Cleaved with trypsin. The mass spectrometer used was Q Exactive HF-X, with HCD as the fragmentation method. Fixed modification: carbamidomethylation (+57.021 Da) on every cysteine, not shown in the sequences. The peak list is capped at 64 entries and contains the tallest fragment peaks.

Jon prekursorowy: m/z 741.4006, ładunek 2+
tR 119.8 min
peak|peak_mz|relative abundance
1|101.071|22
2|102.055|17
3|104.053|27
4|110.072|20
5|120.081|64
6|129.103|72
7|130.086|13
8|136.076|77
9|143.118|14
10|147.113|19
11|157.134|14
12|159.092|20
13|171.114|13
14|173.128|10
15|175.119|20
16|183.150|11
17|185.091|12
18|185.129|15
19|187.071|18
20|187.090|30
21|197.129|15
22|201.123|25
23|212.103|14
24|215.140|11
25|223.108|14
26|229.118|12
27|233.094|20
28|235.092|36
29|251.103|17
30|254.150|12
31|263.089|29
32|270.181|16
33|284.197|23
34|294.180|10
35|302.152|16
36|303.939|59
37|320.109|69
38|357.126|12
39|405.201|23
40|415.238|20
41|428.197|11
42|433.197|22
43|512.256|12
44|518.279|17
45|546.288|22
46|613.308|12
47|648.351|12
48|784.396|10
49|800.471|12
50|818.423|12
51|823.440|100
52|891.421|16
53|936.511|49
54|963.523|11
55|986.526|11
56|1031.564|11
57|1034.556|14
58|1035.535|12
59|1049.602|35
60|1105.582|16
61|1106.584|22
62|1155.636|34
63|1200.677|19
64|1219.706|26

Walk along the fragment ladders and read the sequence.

Precursor m/z 741.4006, charge 2+, neutral mass 1480.787 Da.

y ions: C-terminus first, starting mass water plus a proton (19.018):
y1 147.113: +128.095 = K
y ion 512.256: +365.143 = an unresolved gap
y ion 613.308: +101.052 = T
y ion 823.440: +210.132 = tentatively L/I + P, order unknown
y ion 936.511: +113.071 = L/I
y ion 1049.602: +113.091 = L/I
y ion 1219.706: +170.104 = tentatively A + V, or G + L/I, order unknown
From the last y ion up to MH+: 262.09 = tentatively D + F, or M + M, order unknown

Take a proton (1.007) as the start and read the b series from the N-terminus:
b2 263.089: +262.082 = tentatively D + F, or D + M(+15.99), or M + M, order unknown
b3 320.109: +57.020 = G
b4 433.197: +113.088 = L/I
b5 546.288: +113.091 = L/I

So far the sequence reads <gap 262.082>GLLL<gap 210.132>T<gap 365.143>K, with masses in place of the unread parts. Read L as L or I.

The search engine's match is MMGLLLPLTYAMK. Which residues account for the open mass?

Gap 262.082 -> MM (262.081)
Gap 210.132 -> PL (210.137)
Gap 365.143 -> YAM (365.141)
Whole peptide: calculated 1480.786 Da, measured 1480.787.

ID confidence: near certain
Peak identities: y1 at 147.113, y4 at 512.256, y5 at 613.308, y7 at 823.440, y8 at 936.511, y9 at 1049.602, y11 at 1219.706, b2 at 263.089, b3 at 320.109, b4 at 433.197, b5 at 546.288, y1-18 at 129.103, y1-17 at 130.086, a2 at 235.092, a4 at 405.201, internal-GLL at 284.197, internal-MGL at 302.152, internal-MGLL at 415.238, Imm-M at 104.053, Imm-Y at 136.076